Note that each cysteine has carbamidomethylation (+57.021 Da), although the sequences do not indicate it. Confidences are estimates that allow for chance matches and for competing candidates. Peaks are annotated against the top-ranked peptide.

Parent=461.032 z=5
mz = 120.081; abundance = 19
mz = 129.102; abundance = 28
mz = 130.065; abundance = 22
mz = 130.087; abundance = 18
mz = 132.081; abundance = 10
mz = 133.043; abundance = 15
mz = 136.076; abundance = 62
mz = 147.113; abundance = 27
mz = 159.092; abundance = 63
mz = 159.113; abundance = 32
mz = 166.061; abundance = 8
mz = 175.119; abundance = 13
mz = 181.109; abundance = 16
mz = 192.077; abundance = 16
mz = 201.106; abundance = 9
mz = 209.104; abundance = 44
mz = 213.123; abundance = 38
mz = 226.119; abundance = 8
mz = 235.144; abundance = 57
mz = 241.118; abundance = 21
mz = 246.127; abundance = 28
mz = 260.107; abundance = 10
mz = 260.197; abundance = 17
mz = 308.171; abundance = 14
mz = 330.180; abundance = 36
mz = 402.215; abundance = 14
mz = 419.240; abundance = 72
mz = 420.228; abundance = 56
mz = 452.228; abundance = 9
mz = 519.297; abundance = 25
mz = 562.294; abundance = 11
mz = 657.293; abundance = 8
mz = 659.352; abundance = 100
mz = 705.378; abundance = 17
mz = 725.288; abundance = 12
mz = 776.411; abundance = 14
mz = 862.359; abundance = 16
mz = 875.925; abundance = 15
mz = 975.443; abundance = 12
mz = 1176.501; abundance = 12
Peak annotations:
- 129.102: a2
- 130.087: y1-NH3
- 133.043: immonium C(cam)
- 147.113: y1
- 159.092: immonium W
- 226.119: b3-H2O
- 260.197: y2
- 308.171: internal VAH
- 402.215: y3-H2O
- 420.228: y3
- 519.297: y4
- 705.378: y5
- 776.411: y6
- 875.925: y14++
Peptide call: VGSVAHPMTEEHHIAWVCLK, probability 90%
Formula: C102H157N29O28S2
Calculated monoisotopic mass: 2300.1194 Da
Bonds covered: 7 of 19
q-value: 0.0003
Protein match: Desulfoferrodoxin/neelaredoxin (TDE_1754, Q73LV8)
Location: 65-84
Taxon: Treponema denticola
Measured neutral mass: 2300.124 Da

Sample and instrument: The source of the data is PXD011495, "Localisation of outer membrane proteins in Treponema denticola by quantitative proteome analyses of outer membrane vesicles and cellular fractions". Biological source: Treponema denticola ATCC 35405. SDS-PAGE for 6 min, in-gel trypsin digestion, Orbitrap (Q Exactive) LC-MS/MS, label-free quantification with MaxQuant. Sample conditions: strain: ATCC 35405. The sample was digested using trypsin. Instrument: Q Exactive (fragmentation by HCD).